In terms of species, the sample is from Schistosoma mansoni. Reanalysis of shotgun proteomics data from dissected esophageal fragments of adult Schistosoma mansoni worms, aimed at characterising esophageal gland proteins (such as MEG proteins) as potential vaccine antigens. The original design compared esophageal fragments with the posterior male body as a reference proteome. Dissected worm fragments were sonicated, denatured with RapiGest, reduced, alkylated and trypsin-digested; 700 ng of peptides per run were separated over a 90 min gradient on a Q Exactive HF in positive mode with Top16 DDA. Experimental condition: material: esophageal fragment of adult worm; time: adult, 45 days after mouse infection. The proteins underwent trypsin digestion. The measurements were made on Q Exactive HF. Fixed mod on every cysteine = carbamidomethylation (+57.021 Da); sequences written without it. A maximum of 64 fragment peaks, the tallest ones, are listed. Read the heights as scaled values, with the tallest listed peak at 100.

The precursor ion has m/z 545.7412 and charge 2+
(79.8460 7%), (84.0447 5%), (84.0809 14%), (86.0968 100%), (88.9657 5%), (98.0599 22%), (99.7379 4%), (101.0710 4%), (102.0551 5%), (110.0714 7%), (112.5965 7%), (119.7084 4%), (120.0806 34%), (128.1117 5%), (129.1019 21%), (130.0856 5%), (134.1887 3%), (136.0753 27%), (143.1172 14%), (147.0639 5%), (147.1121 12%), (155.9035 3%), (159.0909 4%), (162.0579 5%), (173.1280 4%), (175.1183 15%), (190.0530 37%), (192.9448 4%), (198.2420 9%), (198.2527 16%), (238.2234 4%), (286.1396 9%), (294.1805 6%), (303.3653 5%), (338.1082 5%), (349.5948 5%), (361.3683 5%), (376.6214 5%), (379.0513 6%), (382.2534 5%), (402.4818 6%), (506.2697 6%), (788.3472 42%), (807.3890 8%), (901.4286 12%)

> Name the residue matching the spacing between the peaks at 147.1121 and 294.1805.
Between the peaks lies a gap of 147.0684, matching phenylalanine (F), for which the residue mass is 147.0684.

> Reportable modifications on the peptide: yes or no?
Yes, the peptide carries acetylation on the N-terminus and oxidation on M1.

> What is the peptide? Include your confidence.
[Acetyl]-M[Oxidation]ISYDEFK (very likely)

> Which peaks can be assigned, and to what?
  86.0968 imm. L/I
  788.3472 y6
  190.0530 b1
  120.0806 imm. F
  136.0753 imm. Y
  129.1019 y1-H2O
  84.0809 imm. K-NH3
  147.1121 y1
  901.4286 y7
  294.1805 y2
  102.0551 imm. E
  84.0447 imm. E-H2O
  162.0579 a1
  130.0856 y1-NH3

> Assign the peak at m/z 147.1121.
The peak at m/z 147.1121 belongs to y1, i.e. the last residue (K), charge 1+.